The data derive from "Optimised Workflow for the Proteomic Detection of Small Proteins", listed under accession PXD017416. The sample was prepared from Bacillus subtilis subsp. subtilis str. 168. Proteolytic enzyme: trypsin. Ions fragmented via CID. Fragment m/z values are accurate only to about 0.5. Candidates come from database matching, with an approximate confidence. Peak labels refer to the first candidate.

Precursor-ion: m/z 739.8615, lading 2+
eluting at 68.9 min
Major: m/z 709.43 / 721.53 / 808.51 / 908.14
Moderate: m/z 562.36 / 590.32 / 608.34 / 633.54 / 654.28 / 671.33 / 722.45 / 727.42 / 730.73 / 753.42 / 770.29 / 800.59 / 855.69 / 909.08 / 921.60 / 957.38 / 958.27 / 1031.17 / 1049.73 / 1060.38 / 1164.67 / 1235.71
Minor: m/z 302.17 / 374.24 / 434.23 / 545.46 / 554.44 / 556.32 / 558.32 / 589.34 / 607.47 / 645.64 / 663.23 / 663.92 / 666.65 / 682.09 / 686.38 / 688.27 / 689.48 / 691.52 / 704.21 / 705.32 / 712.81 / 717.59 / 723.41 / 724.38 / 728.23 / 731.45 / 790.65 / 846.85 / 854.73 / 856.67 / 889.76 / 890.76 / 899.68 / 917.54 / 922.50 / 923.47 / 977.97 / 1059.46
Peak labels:
m/z 434.23: y_3
m/z 558.32: b_5
m/z 562.36: y_4
m/z 671.33: b_6
m/z 709.43: y_5
m/z 730.73: prec-H2O++
m/z 753.42: b_7-NH3
m/z 770.29: b_7
m/z 808.51: y_6
m/z 917.54: b_8
m/z 921.60: y_7
m/z 922.50: y_7 isotope
m/z 1049.73: y_8
m/z 1164.67: y_9
m/z 1235.71: y_10
First choice: NEADQLVFQTE(+57.02)K
Est. probability: 70%
Lower-ranked matches: anything else (confidence 30%)
Measured neutral mass: 1477.708 Da